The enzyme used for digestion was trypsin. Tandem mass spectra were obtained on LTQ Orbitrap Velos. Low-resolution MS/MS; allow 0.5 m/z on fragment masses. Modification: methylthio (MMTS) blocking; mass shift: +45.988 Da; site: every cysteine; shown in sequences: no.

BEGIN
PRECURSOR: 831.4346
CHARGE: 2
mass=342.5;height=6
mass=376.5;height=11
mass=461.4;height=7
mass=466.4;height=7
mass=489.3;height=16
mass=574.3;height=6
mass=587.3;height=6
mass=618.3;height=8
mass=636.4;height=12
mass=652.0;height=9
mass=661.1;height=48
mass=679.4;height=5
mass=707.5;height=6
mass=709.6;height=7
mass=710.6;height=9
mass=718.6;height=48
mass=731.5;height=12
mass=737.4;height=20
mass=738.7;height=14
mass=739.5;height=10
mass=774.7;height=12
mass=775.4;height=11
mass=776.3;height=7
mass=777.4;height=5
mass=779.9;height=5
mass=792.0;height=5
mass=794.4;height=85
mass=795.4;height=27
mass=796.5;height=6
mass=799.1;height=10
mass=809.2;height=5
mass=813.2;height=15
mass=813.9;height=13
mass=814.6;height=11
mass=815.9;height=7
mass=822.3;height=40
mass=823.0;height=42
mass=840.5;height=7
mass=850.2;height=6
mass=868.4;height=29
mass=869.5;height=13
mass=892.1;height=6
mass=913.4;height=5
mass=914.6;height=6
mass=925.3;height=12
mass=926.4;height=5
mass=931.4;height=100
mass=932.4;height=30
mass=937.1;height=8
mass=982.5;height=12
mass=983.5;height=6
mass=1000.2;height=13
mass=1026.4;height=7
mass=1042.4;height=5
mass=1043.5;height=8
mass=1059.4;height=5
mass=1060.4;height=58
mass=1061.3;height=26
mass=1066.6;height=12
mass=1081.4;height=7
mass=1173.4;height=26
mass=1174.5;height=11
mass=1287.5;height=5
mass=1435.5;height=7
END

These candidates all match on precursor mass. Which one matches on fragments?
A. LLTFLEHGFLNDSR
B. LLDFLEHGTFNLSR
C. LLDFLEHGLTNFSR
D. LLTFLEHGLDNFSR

B fits best.

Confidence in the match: 99%
Peaks accounted for: 931.4 (y8), 794.4 (y7), 1060.4 (y9), 718.6 (y12++), 661.1 (y11++), 822.3 (prec-H2O++), 932.4 (y8 M+1), 868.4 (b7), 795.4 (y7 M+1), 1061.3 (y9 M+1), 1173.4 (y10 or b10), 737.4 (y6), 489.3 (y4 or b4), 869.5 (b7 M+1), 731.5 (b6), 925.3 (b8), 636.4 (y5), 775.4 (y13++), 652.0 (y11-H2O++), 1043.5 (y9-NH3), 618.3 (y5-H2O), 466.4 (y8++), 461.4 (a4), 1026.4 (b9), 840.5 (a7), 1435.5 (y12), 574.3 (a5), 926.4 (b8 M+1), 1042.4 (y9-H2O), 1287.5 (b11), 913.4 (y8-H2O)